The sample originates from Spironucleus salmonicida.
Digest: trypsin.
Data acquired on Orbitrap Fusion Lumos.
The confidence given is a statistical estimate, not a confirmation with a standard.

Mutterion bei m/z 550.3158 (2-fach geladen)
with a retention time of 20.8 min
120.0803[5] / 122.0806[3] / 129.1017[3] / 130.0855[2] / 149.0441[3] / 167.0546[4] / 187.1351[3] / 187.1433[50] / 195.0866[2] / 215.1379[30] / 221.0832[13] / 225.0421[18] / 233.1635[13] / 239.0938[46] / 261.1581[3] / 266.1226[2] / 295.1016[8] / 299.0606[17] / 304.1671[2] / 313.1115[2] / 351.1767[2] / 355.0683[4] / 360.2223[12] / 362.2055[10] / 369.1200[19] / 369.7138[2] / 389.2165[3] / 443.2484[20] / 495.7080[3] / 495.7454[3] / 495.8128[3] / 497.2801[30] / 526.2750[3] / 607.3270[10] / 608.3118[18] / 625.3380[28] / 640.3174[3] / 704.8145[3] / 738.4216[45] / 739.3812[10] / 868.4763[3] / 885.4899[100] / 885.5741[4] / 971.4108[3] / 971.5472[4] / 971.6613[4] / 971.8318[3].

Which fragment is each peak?
360.2223 = y4 | 497.2801 = y5 +H | 625.3380 = y6 +Q | 738.4216 = y7 +I | 369.7138 = y7^2+ | 885.4899 = y8 +F | 443.2484 = y8^2+ | 215.1379 = b2 +TL | 362.2055 = b3 +F | 129.1017 = y1-H2O | 130.0855 = y1-NH3 | 608.3118 = y6-NH3 | 187.1433 = a2 | 195.0866 = int. HG | 233.1635 = int. LF-CO | 261.1581 = int. LF | 266.1226 = int. QH | 351.1767 = int. HGGV | 389.2165 = int. FIQ | 526.2750 = int. FIQH | 120.0803 = imm(F)

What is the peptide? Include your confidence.
TLFIQHGGVK
Estimated probability: 0.99

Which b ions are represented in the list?
b2 and b3.

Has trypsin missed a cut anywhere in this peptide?
None.

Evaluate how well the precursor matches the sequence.
Error -1.4 ppm vs. calculated m/z 550.3166.

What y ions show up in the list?
y4, y5, y6, y7 and y8.